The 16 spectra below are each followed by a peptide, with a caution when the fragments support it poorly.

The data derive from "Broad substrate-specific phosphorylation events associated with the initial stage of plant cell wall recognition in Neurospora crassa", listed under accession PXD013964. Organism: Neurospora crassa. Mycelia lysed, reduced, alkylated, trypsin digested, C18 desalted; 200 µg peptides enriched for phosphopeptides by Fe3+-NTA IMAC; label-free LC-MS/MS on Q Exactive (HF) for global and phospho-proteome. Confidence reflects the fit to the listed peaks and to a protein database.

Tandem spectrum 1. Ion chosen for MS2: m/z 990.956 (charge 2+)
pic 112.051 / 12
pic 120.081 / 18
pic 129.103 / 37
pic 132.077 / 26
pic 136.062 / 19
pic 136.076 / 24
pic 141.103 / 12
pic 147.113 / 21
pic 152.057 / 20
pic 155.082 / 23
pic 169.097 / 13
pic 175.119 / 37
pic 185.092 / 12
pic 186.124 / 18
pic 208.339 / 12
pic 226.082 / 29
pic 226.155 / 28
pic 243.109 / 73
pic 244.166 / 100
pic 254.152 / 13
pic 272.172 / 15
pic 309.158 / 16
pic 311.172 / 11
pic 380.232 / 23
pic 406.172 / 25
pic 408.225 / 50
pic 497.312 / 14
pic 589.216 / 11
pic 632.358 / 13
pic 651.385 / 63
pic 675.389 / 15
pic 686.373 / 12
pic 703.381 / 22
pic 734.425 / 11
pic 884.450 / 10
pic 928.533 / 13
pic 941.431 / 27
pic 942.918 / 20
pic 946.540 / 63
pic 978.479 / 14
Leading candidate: none found
Observed mass: 1979.897 Da

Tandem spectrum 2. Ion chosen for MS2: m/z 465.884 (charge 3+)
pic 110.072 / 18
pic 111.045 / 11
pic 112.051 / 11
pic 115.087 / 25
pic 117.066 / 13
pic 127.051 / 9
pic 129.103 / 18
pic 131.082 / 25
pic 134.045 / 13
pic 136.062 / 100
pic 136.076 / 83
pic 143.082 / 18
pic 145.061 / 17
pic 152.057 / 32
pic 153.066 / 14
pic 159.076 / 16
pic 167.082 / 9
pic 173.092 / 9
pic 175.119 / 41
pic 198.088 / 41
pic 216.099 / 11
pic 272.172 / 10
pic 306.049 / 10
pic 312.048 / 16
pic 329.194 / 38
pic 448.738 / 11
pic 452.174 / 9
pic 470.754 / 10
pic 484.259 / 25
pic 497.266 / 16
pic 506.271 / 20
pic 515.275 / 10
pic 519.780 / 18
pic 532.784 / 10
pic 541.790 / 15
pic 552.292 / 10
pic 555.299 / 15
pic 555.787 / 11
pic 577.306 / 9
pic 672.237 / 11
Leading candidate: unidentified
Observed mass: 1394.630 Da

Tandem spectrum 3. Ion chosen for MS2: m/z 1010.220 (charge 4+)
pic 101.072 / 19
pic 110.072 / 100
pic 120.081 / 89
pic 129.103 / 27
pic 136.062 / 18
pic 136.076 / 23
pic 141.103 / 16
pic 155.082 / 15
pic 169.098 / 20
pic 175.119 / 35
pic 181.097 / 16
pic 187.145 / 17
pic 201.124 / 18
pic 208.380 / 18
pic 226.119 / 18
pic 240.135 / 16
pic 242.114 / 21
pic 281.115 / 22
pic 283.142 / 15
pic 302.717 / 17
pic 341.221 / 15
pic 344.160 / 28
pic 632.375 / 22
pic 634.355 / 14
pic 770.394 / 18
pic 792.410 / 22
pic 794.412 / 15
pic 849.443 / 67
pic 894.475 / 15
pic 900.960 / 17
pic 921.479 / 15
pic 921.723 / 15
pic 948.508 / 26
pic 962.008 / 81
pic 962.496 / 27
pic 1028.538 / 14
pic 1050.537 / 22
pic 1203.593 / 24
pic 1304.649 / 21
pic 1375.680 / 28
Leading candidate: no confident match
Observed mass: 4036.851 Da

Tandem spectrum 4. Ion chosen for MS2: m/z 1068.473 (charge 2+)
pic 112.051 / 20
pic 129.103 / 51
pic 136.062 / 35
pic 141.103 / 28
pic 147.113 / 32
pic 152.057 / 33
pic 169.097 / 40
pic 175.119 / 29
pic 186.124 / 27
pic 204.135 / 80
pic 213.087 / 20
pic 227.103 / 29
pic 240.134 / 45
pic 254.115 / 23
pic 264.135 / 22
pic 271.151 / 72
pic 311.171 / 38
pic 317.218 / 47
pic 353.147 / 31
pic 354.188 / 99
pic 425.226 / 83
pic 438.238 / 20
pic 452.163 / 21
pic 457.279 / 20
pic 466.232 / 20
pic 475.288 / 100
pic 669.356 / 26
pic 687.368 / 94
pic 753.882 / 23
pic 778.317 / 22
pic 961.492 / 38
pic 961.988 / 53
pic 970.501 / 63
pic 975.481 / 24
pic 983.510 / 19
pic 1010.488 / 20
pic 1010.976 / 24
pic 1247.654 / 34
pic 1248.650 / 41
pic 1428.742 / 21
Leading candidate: RNT[+79.9663]ASS[+79.9663]VATLSSNPDGTLGK [possible] / RNT[+79.9663]AS[+79.9663]SVATLSSNPDGTLGK [unlikely]
Observed mass: 2134.931 Da
Labelled peaks under the best match: y1 = 147.11, y2 = 204.14, y3 = 317.22, y5 = 475.29, y7 = 687.37, y10 = 975.48, b2 = 271.15, b3 = 452.16, y1-H2O = 129.10, y2-H2O = 186.12, y5-H2O = 457.28, y7-H2O = 669.36, y15-H3PO4 = 1428.74, b3-H3PO4 = 354.19, b4-H3PO4 = 425.23, internal PD = 213.09

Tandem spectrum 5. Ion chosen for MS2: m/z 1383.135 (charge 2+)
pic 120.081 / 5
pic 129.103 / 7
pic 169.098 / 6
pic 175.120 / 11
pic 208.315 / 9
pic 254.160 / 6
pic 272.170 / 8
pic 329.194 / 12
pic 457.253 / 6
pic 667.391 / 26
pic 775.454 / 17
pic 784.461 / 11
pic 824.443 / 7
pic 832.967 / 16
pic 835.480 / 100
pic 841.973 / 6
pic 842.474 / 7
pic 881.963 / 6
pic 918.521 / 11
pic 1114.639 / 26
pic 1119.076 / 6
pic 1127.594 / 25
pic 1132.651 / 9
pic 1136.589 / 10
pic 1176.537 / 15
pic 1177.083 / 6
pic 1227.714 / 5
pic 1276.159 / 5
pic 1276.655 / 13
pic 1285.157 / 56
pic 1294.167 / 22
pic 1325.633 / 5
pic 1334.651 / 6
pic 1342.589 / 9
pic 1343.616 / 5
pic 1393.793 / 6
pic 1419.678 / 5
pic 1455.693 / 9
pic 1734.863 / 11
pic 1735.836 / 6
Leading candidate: VTDFPTEDDRPS[+79.9663]LPVT[+79.9663]PAPIQGPR [likely] / VT[+79.9663]DFPTEDDRPSLPVT[+79.9663]PAPIQGPR [unlikely] / VTDFPT[+79.9663]EDDRPSLPVT[+79.9663]PAPIQGPR [unlikely]
Observed mass: 2764.255 Da
Labelled peaks under the best match: y1 = 175.12, y2 = 272.17, y3 = 329.19, y4 = 457.25, y6 = 667.39, y8 = 835.48, y2-H2O = 254.16, y9-H3PO4 = 918.52, y11-H3PO4 = 1114.64, y12-H3PO4 = 1227.71, y15-H3PO4 2+ = 824.44, y16-H3PO4 2+ = 881.96, b12-H3PO4 = 1342.59, internal PA = 169.10, Imm-F = 120.08

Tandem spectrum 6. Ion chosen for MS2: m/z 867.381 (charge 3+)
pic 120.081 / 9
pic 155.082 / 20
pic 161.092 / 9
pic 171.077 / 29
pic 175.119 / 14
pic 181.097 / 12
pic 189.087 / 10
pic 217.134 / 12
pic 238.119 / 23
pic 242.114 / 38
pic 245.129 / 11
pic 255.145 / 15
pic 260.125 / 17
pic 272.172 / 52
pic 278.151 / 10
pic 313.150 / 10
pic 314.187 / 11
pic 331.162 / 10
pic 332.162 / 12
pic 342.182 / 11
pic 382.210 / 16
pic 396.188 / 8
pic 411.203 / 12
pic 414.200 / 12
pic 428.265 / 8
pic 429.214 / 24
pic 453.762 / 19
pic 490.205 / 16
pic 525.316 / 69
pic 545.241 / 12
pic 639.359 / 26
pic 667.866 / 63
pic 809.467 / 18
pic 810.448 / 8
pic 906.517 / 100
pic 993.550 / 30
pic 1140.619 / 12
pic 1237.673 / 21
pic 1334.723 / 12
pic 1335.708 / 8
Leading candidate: TSAATMSS[+79.9663]NPGT[+79.9663]PPFSPGLNPGVPR [possible] / TSAATMS[+79.9663]S[+79.9663]NPGTPPFSPGLNPGVPR [unlikely] / TSAATMS[+79.9663]SNPGT[+79.9663]PPFSPGLNPGVPR [unlikely] / TSAAT[+79.9663]MSS[+79.9663]NPGTPPFSPGLNPGVPR [unlikely]
Observed mass: 2599.121 Da
Labelled peaks under the best match: y1 = 175.12, y2 = 272.17, y4 = 428.27, y5 = 525.32, y6 = 639.36, y8 = 809.47, y9 = 906.52, y9 2+ = 453.76, y10 = 993.55, y11 = 1140.62, y12 = 1237.67, y13 = 1334.72, y13 2+ = 667.87, b2 = 189.09, b3 = 260.13, b4 = 331.16, y2-NH3 = 255.15, b2-H2O = 171.08, b3-H2O = 242.11, b4-H2O = 313.15, b5-H2O = 414.20, b6-H2O = 545.24, a2 = 161.09, internal PG = 155.08, internal PF-CO = 217.13, internal PF = 245.13, internal PFS = 332.16, internal PPF = 342.18, internal PGLN = 382.21, internal PPFS = 429.21, Imm-F = 120.08, y13 isotope = 1335.71

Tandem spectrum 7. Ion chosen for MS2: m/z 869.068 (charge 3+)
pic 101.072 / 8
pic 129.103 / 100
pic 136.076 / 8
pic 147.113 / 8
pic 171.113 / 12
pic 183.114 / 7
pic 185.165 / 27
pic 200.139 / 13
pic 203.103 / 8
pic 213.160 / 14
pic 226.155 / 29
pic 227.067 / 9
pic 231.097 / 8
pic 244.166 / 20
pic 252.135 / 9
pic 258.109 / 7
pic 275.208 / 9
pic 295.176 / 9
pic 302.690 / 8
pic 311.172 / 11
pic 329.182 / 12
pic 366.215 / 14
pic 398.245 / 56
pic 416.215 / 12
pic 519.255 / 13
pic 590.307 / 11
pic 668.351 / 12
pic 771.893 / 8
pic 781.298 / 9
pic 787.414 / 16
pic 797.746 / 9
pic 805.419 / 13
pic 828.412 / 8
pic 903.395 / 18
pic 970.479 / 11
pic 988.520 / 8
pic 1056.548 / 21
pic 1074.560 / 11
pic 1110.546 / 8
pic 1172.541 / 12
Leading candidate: no reliable match
Observed mass: 2604.182 Da

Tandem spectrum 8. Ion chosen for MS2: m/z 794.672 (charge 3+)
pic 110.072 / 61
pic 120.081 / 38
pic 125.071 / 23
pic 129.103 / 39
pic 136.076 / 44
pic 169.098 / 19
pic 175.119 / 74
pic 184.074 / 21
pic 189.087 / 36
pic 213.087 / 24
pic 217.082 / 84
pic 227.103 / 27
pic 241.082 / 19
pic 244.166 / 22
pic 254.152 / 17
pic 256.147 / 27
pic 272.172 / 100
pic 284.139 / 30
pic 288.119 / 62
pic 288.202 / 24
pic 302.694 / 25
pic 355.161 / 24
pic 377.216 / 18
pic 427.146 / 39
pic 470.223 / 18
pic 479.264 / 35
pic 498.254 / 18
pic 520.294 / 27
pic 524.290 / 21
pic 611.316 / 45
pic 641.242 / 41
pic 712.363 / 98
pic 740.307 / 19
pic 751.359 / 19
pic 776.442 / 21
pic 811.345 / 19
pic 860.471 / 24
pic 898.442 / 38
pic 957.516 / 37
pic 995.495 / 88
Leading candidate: SEAVT[+79.9663]PTT[+79.9663]PASANPWTSFTTR [possible] / SEAVT[+79.9663]PTTPAS[+79.9663]ANPWTSFTTR [unlikely] / SEAVT[+79.9663]PT[+79.9663]TPASANPWTSFTTR [unlikely] / SEAVTPTT[+79.9663]PAS[+79.9663]ANPWTSFTTR [unlikely]
Observed mass: 2380.994 Da
Labelled peaks under the best match: y1 = 175.12, y3 = 377.22, y5 = 611.32, y6 = 712.36, y7 = 898.44, y8 = 995.50, y8 2+ = 498.25, b2 = 217.08, b3 = 288.12, b5-H3PO4 = 470.22, a2 = 189.09, internal PA = 169.10, internal PW-CO = 256.15, internal PW = 284.14, Imm-F = 120.08

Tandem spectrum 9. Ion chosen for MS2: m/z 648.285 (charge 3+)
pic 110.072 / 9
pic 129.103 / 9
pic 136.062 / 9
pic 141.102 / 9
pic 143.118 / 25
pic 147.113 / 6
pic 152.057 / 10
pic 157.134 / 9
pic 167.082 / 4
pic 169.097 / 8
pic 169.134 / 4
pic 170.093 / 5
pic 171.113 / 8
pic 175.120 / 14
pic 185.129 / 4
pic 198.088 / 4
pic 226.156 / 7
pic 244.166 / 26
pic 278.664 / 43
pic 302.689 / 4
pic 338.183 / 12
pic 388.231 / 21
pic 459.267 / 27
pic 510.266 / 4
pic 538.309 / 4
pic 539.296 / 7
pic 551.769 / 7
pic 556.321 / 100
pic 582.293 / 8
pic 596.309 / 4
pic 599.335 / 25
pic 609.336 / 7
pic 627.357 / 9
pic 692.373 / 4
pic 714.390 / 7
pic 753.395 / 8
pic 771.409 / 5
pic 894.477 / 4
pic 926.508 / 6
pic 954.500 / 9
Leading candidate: GLTTHVT[+79.9663]GGS[+79.9663]TGSAPAGGVR [possible] / GLTTHVTGGS[+79.9663]T[+79.9663]GSAPAGGVR [unlikely] / GLTTHVT[+79.9663]GGST[+79.9663]GSAPAGGVR [unlikely]
Observed mass: 1941.833 Da
Labelled peaks under the best match: y1 = 175.12, y4 = 388.23, y5 = 459.27, y6 = 556.32, y6 2+ = 278.66, y7 = 627.36, y8 = 714.39, y9 = 771.41, b2 = 171.11, b5 = 510.27, b6 = 609.34, y6-NH3 = 539.30, y9-H2O = 753.40, b7-H3PO4 = 692.37, a2 = 143.12, a3 = 244.17, internal AP-CO = 141.10, internal AP = 169.10, internal THV = 338.18, Imm-H = 110.07

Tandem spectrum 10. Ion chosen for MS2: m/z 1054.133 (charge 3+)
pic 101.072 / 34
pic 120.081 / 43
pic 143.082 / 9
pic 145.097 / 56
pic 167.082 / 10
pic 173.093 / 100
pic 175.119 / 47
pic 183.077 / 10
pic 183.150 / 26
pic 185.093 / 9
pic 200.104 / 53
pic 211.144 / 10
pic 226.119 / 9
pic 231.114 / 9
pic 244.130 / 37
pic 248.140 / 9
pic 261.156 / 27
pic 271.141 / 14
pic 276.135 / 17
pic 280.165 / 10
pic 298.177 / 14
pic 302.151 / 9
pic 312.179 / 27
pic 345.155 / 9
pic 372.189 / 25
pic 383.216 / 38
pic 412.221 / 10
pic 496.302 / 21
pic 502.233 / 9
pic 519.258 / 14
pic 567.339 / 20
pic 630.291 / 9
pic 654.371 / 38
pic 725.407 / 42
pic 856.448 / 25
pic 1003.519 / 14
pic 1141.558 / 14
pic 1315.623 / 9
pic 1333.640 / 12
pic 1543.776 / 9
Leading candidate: TAAQFSVSPSTFQS[+79.9663]PIS[+79.9663]SSSFMASALAHR [unlikely] / TAAQFSVSPSTFQS[+79.9663]PISS[+79.9663]SSFMASALAHR [unlikely] / TAAQFSVS[+79.9663]PSTFQSPIS[+79.9663]SSSFMASALAHR [unlikely] / TAAQFSVS[+79.9663]PSTFQSPISS[+79.9663]SSFMASALAHR [unlikely]
Observed mass: 3159.377 Da
Labelled peaks under the best match: y1 = 175.12, y2 = 312.18, y3 = 383.22, y4 = 496.30, y5 = 567.34, y6 = 654.37, y7 = 725.41, y8 = 856.45, y9 = 1003.52, b2 = 173.09, b3 = 244.13, b4 = 372.19, b5 = 519.26, y13-H3PO4 = 1333.64, y15-H3PO4 = 1543.78, b3-H2O = 226.12, b5-NH3 = 502.23, a2 = 145.10, internal AA = 143.08, internal SP-H2O = 167.08, internal PI-CO = 183.15, internal SP = 185.09, internal AQ = 200.10, internal PI = 211.14, internal QF-CO = 248.14, internal AAQ = 271.14, internal QF = 276.14, Imm-Q = 101.07, Imm-F = 120.08

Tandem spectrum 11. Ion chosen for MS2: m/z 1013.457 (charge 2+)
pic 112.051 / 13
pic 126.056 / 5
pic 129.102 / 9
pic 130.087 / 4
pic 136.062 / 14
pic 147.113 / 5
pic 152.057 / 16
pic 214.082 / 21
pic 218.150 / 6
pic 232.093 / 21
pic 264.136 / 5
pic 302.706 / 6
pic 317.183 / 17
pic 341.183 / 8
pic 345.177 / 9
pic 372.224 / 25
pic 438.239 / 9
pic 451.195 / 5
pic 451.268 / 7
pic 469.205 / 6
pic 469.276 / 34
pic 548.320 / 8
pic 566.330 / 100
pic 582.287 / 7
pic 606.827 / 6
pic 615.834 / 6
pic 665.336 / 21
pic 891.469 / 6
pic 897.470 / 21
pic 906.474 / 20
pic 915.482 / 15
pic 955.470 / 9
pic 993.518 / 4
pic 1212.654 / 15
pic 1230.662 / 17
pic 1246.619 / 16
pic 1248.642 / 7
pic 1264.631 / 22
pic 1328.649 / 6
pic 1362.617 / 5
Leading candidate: no reliable match
Observed mass: 2024.899 Da

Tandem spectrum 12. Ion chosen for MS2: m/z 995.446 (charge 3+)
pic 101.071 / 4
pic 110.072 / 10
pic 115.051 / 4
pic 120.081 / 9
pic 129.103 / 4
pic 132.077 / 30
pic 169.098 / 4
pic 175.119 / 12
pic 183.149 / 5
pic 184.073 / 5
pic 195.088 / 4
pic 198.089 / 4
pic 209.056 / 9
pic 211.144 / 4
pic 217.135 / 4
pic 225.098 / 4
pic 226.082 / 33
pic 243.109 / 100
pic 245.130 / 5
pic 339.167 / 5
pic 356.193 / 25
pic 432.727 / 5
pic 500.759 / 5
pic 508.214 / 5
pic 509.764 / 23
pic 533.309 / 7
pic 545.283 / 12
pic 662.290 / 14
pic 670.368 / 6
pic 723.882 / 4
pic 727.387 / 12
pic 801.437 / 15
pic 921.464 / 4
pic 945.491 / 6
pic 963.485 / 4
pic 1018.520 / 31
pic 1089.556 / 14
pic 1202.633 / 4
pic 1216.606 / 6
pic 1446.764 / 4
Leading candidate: none found
Observed mass: 2983.316 Da

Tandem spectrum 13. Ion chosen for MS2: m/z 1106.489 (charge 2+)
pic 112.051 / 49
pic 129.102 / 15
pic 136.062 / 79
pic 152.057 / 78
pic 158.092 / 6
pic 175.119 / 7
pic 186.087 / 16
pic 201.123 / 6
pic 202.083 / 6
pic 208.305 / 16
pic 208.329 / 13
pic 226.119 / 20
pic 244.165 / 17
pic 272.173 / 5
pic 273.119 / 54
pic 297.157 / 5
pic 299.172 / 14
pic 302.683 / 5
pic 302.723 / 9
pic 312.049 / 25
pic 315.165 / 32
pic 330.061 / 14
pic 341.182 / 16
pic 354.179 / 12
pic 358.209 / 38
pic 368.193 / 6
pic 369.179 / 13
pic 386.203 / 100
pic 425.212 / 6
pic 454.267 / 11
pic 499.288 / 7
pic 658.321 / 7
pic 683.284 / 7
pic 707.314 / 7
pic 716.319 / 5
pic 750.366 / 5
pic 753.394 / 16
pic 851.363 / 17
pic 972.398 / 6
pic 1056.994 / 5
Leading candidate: unidentified
Observed mass: 2210.963 Da

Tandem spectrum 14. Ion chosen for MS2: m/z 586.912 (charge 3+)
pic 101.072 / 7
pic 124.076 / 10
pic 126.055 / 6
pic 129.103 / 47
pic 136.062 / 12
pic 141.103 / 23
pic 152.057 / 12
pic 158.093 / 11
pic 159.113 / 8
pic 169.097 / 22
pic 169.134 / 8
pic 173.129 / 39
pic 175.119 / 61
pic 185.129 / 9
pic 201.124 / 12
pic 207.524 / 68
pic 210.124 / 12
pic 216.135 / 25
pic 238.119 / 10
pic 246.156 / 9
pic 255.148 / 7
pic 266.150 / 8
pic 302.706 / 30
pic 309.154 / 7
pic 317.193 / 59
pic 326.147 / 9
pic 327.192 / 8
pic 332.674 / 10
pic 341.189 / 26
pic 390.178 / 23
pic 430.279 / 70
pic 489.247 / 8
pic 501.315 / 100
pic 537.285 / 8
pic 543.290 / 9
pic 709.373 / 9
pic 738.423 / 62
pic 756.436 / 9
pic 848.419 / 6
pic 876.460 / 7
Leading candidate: SKS[+79.9663]QQS[+79.9663]VS[+79.9663]SVAIAAR [unlikely] / SKS[+79.9663]QQS[+79.9663]VSS[+79.9663]VAIAAR [unlikely] / SKSQQS[+79.9663]VS[+79.9663]S[+79.9663]VAIAAR [unlikely] / SKS[+79.9663]QQSVS[+79.9663]S[+79.9663]VAIAAR [unlikely]
Observed mass: 1757.714 Da
Labelled peaks under the best match: y1 = 175.12, y2 = 246.16, y3 = 317.19, y4 = 430.28, y5 = 501.32, b2 = 216.14, y1-NH3 = 158.09, y8-H3PO4 = 756.44, Imm-Q = 101.07

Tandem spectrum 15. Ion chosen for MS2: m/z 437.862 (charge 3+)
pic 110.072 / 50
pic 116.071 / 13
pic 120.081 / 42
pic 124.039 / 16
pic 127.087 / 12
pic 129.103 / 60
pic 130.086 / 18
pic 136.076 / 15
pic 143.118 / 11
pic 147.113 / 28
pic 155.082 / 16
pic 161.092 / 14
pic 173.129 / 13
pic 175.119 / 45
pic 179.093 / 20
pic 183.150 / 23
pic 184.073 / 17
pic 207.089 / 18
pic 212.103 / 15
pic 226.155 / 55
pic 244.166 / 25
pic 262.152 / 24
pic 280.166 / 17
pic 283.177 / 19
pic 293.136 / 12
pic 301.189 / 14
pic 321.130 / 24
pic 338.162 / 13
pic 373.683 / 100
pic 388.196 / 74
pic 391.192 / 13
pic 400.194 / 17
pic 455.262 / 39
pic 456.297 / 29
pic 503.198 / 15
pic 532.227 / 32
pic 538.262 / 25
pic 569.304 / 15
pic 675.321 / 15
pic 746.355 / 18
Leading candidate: TSS[+79.9663]PLAHFESR [possible] / TS[+79.9663]SPLAHFESR [unlikely] / T[+79.9663]SSPLAHFESR [unlikely]
Observed mass: 1310.564 Da
Labelled peaks under the best match: y1 = 175.12, y2 = 262.15, y3 = 391.19, y4 = 538.26, y5 = 675.32, y5 2+ = 338.16, y6 = 746.36, y6 2+ = 373.68, a2 = 161.09, Imm-H = 110.07, Imm-F = 120.08

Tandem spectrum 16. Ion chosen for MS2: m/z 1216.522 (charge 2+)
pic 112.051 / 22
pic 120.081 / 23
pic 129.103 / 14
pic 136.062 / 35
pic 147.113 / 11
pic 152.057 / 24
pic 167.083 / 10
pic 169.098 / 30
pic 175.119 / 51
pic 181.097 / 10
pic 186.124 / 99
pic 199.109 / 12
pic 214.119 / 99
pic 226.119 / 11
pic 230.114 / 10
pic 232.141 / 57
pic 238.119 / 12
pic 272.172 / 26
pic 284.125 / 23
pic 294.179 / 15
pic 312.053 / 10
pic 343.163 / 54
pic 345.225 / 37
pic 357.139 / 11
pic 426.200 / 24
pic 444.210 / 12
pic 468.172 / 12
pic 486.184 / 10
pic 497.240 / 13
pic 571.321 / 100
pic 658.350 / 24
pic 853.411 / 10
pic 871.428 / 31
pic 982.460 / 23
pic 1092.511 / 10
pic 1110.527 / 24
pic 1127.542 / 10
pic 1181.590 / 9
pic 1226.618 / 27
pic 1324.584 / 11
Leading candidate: NVETAS[+79.9663]DPTIVQQGSS[+79.9663]SPELGR [unlikely] / NVETAS[+79.9663]DPTIVQQGS[+79.9663]SSPELGR [unlikely] / NVETAS[+79.9663]DPTIVQQGSSS[+79.9663]PELGR [unlikely] / NVETASDPT[+79.9663]IVQQGSS[+79.9663]SPELGR [unlikely]
Observed mass: 2431.029 Da
Labelled peaks under the best match: y1 = 175.12, y2 = 232.14, y3 = 345.23, y5 = 571.32, y6 = 658.35, y12 = 1324.58, b2 = 214.12, b3 = 343.16, b4 = 444.21, y9-H3PO4 = 871.43, y11-H3PO4 = 1127.54, y12-H3PO4 = 1226.62, y21-H3PO4 2+ = 1110.53, b4-H2O = 426.20, b5-H2O = 497.24, a2 = 186.12, internal PT-H2O = 181.10, internal PT = 199.11